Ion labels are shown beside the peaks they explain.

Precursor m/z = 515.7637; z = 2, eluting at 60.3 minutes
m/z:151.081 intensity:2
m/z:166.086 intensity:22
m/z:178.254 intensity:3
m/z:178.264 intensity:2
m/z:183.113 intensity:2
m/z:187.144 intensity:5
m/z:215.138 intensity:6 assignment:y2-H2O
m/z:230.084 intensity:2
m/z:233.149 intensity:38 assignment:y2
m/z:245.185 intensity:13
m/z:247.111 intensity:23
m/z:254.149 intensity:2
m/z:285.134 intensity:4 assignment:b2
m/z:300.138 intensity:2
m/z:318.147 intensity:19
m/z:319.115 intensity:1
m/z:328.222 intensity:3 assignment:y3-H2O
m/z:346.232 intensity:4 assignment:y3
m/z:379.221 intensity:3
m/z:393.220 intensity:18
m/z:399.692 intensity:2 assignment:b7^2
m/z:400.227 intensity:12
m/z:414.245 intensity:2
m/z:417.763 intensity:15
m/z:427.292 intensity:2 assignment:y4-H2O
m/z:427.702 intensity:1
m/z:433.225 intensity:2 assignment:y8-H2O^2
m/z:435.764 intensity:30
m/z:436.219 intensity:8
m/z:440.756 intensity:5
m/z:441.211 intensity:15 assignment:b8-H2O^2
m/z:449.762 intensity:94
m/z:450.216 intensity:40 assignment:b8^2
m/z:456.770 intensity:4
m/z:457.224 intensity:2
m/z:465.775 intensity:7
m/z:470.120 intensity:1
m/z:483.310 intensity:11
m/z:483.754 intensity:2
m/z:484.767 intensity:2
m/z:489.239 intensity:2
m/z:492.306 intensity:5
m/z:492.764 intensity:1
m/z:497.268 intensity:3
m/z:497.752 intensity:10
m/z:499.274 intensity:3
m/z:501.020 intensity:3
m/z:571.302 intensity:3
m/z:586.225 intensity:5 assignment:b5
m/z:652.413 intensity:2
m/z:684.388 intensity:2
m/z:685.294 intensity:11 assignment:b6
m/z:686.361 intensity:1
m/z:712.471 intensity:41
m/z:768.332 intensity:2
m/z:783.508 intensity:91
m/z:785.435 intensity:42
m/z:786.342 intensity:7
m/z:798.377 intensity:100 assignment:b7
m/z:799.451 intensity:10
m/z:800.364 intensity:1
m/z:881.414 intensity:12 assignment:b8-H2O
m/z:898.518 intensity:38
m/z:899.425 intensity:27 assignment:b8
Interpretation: FHEGDVITL, secure, 99%
Elemental formula: C47H71N11O15; Calculated mass: 1029.5131 Da; Precursor mass error: -0.3 ppm; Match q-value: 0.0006; Protein: Endophilin-A2 (SH3GL1, Q99961); Taxon: Homo sapiens
Looks chimeric with: VM[+15.9949]APRTLLL [z=2] - y2 245.185, b2 247.111, b3 318.147, b5 571.302, y6 712.471, y7 783.508, b7 785.435, b8 898.518

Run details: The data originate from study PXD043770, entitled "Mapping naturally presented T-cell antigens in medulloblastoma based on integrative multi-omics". The origin of the sample is Homo sapiens. Sample details: material: brain tumor tissue; clinical group: medulloblastoma; extract: HLA class I immunoprecipitation (W6/32). No digest: the peptides were measured without adding a protease. The mass spectrometer used was Orbitrap Fusion Lumos, with CID as the fragmentation method.